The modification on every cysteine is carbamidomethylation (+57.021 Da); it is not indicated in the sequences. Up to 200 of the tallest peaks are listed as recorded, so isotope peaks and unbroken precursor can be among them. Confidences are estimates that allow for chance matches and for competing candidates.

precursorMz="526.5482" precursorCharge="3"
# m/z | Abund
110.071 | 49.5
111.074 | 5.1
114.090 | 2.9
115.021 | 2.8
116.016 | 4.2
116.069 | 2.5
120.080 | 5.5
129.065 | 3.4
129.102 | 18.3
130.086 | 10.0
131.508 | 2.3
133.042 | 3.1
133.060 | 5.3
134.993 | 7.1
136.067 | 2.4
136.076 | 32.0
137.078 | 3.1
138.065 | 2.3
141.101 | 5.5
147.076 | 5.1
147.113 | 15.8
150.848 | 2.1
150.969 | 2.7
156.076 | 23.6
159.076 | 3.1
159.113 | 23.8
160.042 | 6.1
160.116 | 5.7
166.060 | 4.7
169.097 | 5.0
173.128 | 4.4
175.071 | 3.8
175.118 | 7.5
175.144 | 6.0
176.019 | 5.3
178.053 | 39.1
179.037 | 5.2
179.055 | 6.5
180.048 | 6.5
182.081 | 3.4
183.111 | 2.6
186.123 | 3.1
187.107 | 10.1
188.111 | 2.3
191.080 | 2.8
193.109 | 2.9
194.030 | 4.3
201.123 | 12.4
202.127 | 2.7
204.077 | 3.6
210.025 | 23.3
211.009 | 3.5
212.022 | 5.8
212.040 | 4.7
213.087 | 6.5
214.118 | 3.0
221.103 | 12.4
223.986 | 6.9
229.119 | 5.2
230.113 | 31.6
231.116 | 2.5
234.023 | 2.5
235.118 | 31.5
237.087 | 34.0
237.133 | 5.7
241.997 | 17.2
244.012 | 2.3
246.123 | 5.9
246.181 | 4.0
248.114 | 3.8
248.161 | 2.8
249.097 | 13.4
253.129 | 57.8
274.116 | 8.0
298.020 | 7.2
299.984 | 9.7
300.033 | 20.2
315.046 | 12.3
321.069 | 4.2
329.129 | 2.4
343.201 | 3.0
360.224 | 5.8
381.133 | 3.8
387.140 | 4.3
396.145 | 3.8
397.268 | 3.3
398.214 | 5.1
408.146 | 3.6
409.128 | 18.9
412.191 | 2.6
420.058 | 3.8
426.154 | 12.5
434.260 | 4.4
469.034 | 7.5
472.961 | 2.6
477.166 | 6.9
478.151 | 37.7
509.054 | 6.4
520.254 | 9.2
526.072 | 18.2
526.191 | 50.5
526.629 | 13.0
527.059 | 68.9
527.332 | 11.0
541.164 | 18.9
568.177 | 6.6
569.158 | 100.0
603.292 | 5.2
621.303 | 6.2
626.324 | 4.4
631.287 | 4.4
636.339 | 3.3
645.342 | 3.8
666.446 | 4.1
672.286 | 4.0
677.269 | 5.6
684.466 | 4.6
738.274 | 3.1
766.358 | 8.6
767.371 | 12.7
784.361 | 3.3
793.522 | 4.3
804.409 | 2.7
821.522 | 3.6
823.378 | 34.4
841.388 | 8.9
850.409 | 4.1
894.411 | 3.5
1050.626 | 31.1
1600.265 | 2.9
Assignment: (-17.03)-QHCCPAGYTCNVK (99%)
Modifications: cyclisation to pyroglutamate on the N-terminus
Molecular formula: C64H96N20O21S3
Calculated monoisotopic mass: 1576.6221 Da
Mass error: +0.4 ppm
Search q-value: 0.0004
Protein: Progranulin (Grn, P28798)
Organism: Mus musculus
Peak annotations: Imm-H 110.071, Imm-H+i 111.074, y1-H2O 129.102, y1-NH3 130.086, Imm-C(cam) 133.042, Imm-Y 136.076, Imm-Y+i 137.078, y1 147.113, a2 221.103, y2 246.181, b2 249.097, internal-CPA 329.129, y3-NH3 343.201, y3 360.224, a3 381.133, b3 409.128, y7-H2O^2 412.191, y4 520.254, a4 541.164, b4 569.158, y5-H2O 603.292, y5 621.303, y6-H2O 766.358, y6 784.361, y7-H2O 823.378, y7 841.388, y8-H2O 894.411

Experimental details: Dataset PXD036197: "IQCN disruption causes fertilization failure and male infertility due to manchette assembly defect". The sample under study is from Mus musculus. The study examines how loss of the IQ-motif protein IQCN causes sperm head defects and fertilization failure. Calmodulin was immunoprecipitated from testes of wild-type and Iqcn knockout mice (two per group) and co-precipitated proteins were quantified label-free by LC-MS to find calmodulin-binding proteins altered by IQCN loss. Experimental condition: strain: C57BL/6J; material: testis; time: 8 weeks of age; extract: calmodulin immunoprecipitation eluate. The proteins underwent trypsin digestion. MS instrument: Q Exactive HF. Where isotope peaks gave a fragment's charge, it was converted to its singly charged m/z.